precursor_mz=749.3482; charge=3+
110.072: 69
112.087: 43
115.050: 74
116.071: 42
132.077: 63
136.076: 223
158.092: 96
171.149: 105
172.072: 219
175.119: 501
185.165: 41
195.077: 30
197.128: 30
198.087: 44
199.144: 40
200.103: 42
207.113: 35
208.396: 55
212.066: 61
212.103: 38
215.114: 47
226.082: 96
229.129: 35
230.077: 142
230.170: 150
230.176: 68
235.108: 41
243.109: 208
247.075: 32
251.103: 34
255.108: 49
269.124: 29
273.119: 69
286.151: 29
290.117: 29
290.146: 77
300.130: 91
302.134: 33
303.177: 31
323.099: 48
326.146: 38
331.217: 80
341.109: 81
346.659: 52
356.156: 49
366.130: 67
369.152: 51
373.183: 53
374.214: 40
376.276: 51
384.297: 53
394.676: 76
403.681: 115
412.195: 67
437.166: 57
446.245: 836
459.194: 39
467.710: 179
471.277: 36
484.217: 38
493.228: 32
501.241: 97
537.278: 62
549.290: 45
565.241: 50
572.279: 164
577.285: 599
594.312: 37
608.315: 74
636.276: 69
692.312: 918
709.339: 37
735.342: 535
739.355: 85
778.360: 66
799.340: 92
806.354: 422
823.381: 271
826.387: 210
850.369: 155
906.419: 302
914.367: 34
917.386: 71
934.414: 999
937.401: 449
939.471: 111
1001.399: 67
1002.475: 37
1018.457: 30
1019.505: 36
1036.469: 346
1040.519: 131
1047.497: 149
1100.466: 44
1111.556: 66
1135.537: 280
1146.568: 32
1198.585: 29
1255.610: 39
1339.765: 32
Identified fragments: y1 +R = 175.12, y2 +D = 290.15, y4 +QM[Oxidation] = 565.24, y5 +A = 636.28, y6 +Y = 799.34, y7 +D = 914.37, y8 +S = 1001.40, y9 +V = 1100.47, b1 +[TMT6plex]-T = 331.22, b2 +D = 446.25, b3 +M = 577.29, b4 +D = 692.31, b5 +N = 806.35, b6 +Q = 934.41, b7 +I = 1047.50, b8 +V = 1146.57, y1-NH3 = 158.09, y2-NH3 = 273.12, y3-CH4SO = 373.18, y4-CH4SO = 501.24, y5-CH4SO = 572.28, y6-CH4SO = 735.34, y7-CH4SO = 850.37, y8-CH4SO = 937.40, y9-CH4SO = 1036.47, y10-CH4SO = 1135.54, b6-NH3 = 917.39, a3 = 549.29, a5 = 778.36, a6 = 906.42, a7 = 1019.51, int(VV-CO) = 171.15, int(VV) = 199.14, int(AQ) = 200.10, int(YA-CO) = 207.11, int(NQ-CO) = 215.11, int(DN) = 230.08, int(YA) = 235.11, int(NQ) = 243.11, int(DM) = 247.08, int(VSD) = 302.13, int(SDY) = 366.13, int(SDYA) = 437.17, imm R-NH3 = 112.09, imm Y = 136.08, whole tag = 230.17
Match: [TMT6plex]-TDMDNQIVVSDYAQM[Oxidation]DR (confidence 0.99)
Molecular formula: C89[13C]4H149N24[15N]O35S2; Monoisotopic mass: 2245.0194 Da; Precursor mass error: +1.5 ppm; Share of listed intensity explained: 72%; Cleavages seen: 15 of 16; Protein match: T-complex protein 1 subunit delta (CCT4, P50991); Location: 258-274; Taxon: Homo sapiens; Precursor neutral mass: 2245.023 Da

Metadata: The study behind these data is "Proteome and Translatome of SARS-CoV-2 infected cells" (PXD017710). Taxon: Homo sapiens. The sample: run type: fraction series; material: cells; fraction: 2. Proteins were subjected to digestion with trypsin. Spectra were acquired by HCD fragmentation; the instrument was Q Exactive HF.